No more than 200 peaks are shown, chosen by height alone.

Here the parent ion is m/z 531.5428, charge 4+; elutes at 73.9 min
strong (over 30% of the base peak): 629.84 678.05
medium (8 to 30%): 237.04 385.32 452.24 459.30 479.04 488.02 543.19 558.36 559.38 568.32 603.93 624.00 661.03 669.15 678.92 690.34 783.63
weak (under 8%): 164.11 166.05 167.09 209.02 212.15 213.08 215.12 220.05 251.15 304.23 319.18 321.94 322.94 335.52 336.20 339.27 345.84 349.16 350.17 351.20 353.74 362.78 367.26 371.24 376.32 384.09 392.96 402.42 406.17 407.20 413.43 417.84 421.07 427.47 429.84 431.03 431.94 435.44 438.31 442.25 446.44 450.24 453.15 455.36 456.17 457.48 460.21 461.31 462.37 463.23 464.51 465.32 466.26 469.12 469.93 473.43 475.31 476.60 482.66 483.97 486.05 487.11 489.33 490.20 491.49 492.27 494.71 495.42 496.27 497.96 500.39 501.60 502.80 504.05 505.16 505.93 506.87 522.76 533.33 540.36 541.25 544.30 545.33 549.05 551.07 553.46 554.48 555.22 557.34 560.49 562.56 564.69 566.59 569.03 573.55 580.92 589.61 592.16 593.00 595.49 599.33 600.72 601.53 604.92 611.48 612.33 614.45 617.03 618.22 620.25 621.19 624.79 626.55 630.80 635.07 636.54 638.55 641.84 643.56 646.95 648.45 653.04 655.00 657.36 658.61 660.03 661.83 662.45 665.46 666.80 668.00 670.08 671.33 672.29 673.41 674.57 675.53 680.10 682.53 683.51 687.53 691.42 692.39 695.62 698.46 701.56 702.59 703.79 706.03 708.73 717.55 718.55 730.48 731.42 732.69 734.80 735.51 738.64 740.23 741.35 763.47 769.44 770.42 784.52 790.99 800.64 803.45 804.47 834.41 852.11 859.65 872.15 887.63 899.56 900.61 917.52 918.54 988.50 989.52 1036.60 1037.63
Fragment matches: 678.05 = y13++, 629.84 = y12++ or y18+++, 558.36 = b5+, 661.03 = b13++, 568.32 = b11++ or y16+++, 690.34 = y6+, 385.32 = b7++, 783.63 = y15++, 452.24 = y13+++, 603.93 = b12++, 543.19 = y5+, 237.04 = b2+, 459.30 = y8++, 559.38 = b5+ isotope, 350.17 = b3+, 406.17 = y4+, 691.42 = y6+ isotope, 917.52 = y8+, 988.50 = y9+, 803.45 = y7+, 769.44 = b7+, 989.52 = y9+ isotope, 918.54 = y8+ isotope, 804.47 = y7+ isotope, 351.20 = b3+ isotope
Match: VHLAHPNPGLVANLFHSATK
Estimated confidence: almost certain
Modifications: none
Chemical formula: C97H151N29O25
Calculated mass: 2122.1436 Da
Error: -0.7 ppm
Explained intensity: 46%
Bonds covered: 10 of 19
Source protein: Uridine phosphorylase (deoD, Q601A5)
Protein's organism: Mesomycoplasma hyopneumoniae
Neutral mass: 2122.142 Da
Order not shown by the fragments: V1-H2, A4-H5, P6-N7, P8-V11, S17-K20

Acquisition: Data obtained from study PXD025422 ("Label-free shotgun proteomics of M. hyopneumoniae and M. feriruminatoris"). The study's record names Mesomycoplasma hyopneumoniae 232 and Mycoplasma feriruminatoris. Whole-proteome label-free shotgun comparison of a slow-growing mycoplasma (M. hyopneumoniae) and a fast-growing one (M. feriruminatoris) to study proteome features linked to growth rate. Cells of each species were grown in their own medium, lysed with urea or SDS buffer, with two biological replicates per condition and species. The sample: strain: 232; material: cells; medium: Hayflick medium without glucose with 0.5% sodium pyruvate; time: 48 h growth. The digesting enzyme was trypsin. Mass spectrometer: LTQ Orbitrap Velos. Fragmentation method: CID. MS2 resolution: low (0.5 m/z tolerance).